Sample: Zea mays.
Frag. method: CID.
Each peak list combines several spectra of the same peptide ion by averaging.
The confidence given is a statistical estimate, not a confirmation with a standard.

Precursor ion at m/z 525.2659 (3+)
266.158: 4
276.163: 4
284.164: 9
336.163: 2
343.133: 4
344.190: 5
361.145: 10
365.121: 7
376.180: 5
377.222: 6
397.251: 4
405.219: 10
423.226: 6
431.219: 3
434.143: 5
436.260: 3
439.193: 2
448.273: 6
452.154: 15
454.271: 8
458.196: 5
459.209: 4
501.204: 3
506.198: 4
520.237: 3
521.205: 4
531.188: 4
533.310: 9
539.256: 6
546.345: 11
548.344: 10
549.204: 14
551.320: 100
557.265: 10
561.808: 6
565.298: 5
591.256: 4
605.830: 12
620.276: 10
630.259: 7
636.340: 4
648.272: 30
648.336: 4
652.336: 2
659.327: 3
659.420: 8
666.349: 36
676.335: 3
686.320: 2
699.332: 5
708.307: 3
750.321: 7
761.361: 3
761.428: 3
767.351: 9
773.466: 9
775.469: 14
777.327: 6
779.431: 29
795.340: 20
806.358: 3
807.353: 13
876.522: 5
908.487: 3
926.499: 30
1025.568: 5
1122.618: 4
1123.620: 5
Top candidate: FGC(cam)SPVFLDPGLHK
Confidence: near certain
Mods: carbamidomethylation on C3; Elemental formula: C73H108N18O19S; Monoisotopic mass: 1572.7759 Da; Stretches of unproven order: F1-C3, H13-K14
Assigned peaks:
m/z 266.158: y2-H2O
m/z 276.163: y5^2
m/z 284.164: y2
m/z 344.190: internal PVF
m/z 365.121: b3
m/z 376.180: internal FLD
m/z 397.251: y3
m/z 405.219: internal PGLH
m/z 431.219: internal SPVF
m/z 434.143: b4-H2O
m/z 436.260: y4-H2O
m/z 452.154: b4
m/z 454.271: y4
m/z 521.205: a5
m/z 531.188: b5-H2O
m/z 549.204: b5
m/z 551.320: y5
m/z 561.808: y10^2
m/z 620.276: a6
m/z 630.259: b6-H2O
m/z 648.272: b6
m/z 648.336: y6-H2O
m/z 666.349: y6
m/z 676.335: y12-H2O^2
m/z 761.428: y7-H2O
m/z 767.351: a7
m/z 777.327: b7-H2O
m/z 779.431: y7
m/z 795.340: b7
m/z 908.487: y8-H2O
m/z 926.499: y8
m/z 1025.568: y9
m/z 1122.618: y10
m/z 1123.620: y10+i